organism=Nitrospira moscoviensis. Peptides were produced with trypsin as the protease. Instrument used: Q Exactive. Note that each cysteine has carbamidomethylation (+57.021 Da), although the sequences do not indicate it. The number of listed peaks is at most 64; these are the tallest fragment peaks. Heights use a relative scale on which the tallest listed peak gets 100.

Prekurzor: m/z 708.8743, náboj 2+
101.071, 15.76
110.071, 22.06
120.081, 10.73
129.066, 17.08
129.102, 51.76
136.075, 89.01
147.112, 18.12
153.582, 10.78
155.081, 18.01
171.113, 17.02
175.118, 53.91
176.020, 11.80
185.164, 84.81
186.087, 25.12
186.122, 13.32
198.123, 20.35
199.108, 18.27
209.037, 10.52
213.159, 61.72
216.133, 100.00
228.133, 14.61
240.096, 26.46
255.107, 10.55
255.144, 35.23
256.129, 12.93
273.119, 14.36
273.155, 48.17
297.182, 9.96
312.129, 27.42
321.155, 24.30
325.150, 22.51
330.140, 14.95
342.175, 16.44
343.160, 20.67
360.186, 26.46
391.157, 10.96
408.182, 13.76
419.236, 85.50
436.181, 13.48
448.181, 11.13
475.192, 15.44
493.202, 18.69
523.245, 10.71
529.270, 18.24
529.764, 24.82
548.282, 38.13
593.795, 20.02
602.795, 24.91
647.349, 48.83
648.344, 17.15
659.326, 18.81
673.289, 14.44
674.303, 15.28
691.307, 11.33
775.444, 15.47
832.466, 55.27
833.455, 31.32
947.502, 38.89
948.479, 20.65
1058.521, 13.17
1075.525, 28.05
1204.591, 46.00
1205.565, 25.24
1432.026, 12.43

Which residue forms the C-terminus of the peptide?
The residue is arginine (R).

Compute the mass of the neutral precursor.
1415.734 Da, found by subtracting 1.00728 from the m/z and multiplying the difference by 2.

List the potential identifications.
  VLEQDGKVEPFR	0.99

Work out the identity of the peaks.
175.118 y(1)+ | 419.236 y(3)+ | 548.282 y(4)+ | 647.349 y(5)+ | 775.444 y(6)+ | 832.466 y(7)+ | 1204.591 y(10)+ | 602.795 y(10)++ | 213.159 b(2)+ | 1058.521 y(9)-NH3+ | 529.270 y(9)-H2O++ | 529.764 y(9)-NH3++ | 593.795 y(10)-H2O++ | 185.164 a(2)+ | 101.071 imm Q | 120.081 imm F